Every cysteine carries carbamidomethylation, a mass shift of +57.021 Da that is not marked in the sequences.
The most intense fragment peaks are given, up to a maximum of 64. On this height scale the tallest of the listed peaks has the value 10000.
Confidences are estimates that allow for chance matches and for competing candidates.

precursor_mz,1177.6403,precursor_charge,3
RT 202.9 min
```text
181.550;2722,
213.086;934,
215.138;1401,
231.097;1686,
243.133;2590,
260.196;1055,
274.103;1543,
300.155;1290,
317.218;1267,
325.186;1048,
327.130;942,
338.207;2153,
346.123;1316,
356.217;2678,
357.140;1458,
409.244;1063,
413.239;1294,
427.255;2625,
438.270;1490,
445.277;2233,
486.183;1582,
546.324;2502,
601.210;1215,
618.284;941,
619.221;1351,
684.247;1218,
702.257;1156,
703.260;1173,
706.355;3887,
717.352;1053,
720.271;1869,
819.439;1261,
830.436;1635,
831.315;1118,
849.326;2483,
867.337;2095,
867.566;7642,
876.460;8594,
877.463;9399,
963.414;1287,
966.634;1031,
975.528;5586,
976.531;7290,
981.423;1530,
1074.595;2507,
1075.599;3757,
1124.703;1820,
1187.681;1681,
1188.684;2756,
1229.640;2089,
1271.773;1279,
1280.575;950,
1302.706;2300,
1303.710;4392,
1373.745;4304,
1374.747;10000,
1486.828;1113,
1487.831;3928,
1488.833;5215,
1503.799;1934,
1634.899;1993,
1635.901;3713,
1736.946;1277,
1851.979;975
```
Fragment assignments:
- 260.196: y2 +LK
- 317.218: y3 +G
- 867.566: y8
- 966.634: y9 +V
- 1124.703: y11 +SA
- 1271.773: y12 +F
- 243.133: b2 +EL
- 356.217: b3 +L
- 427.255: b4 +A
- 1635.901: y31-H2O^2
- 338.207: b3-H2O
- 409.244: b4-H2O
- 215.138: a2
Proposed peptide: ELLAVPDNYKVIFLQGGGCGQFSAVPLNLIGLK
Probability correct: 90%
PTMs: only the fixed ones
Formula: C163H260N40O45S
Mass error: -0.5 ppm
Share of listed intensity explained: 19%
Cleavages seen: 9 of 32
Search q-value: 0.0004
From protein: Phosphoserine aminotransferase (PSAT1, Q9Y617)
Residues whose order the peaks leave open: E1-L2, V5-Q21, S23-A24, P26-I30, L32-K33

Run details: The study covers Escherichia coli and Homo sapiens. Sample conditions: strain: A549; material: cells; treatment: no fixation; dose: 1 mM labeling reagent; time: 30 min labeling; medium: Ham's F-12K with 10% FBS. The protease here was trypsin. Tandem mass spectra were obtained on Orbitrap Eclipse by means of HCD fragmentation.